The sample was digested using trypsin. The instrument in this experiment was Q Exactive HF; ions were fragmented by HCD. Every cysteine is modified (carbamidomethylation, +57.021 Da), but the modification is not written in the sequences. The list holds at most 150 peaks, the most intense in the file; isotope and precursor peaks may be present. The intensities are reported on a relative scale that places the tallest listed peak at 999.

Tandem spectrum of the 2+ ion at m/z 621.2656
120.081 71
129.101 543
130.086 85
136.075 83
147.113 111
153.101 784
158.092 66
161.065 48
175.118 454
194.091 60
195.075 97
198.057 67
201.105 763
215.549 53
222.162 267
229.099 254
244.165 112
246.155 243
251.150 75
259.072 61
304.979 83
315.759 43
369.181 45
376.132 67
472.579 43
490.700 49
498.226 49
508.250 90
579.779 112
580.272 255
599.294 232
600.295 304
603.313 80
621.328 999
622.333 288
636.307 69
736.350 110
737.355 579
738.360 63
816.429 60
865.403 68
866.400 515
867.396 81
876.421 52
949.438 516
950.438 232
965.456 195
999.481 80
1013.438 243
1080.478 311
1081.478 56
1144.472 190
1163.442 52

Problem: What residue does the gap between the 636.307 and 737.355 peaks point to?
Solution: The gap is 101.048, which matches threonine (T), residue mass 101.048.

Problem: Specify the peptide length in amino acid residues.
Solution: 10 residues.

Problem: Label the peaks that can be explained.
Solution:
175.118 → y1 +R
508.250 → y4 +MTT
636.307 → y5 +Q
737.355 → y6 +T
369.181 → y6(2+)
866.400 → y7 +E
1013.438 → y8 +M[Oxidation]
1144.472 → y9 +M
229.099 → b2 +PM
376.132 → b3 +M[Oxidation]
158.092 → y1-NH3
949.438 → y8-CH4SO
1080.478 → y9-CH4SO
201.105 → a2
738.360 → y6 13C
867.396 → y7 13C
950.438 → y8-CH4SO 13C
1081.478 → y9-CH4SO 13C

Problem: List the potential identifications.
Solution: PMM[Oxidation]ETQMTTR 0.99

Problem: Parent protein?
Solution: Nuclear pore complex protein Nup155 (Nup155, Q99P88), residues 444 to 453.

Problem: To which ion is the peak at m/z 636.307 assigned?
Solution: The ion y5 accounts for m/z 636.307: the last 5 residues (QMTTR), charge 1+.

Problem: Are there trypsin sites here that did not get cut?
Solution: No.